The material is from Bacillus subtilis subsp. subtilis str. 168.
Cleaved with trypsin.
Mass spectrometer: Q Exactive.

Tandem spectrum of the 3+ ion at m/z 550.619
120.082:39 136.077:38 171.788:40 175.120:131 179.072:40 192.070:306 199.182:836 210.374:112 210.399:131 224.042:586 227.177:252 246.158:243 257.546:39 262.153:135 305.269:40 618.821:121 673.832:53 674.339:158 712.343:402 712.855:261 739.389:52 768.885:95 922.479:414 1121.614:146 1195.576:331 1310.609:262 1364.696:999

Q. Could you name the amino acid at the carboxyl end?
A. R, arginine.

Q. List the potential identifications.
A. {"LLIDGTDIRDYEAR": "99%"}

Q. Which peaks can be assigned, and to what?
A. a2 199.18; y7 922.48; y12++ 712.34; y10 1195.58; y11 1310.61; b2 227.18; y2 246.16; y1 175.12; y13++ 768.89; imm Y 136.08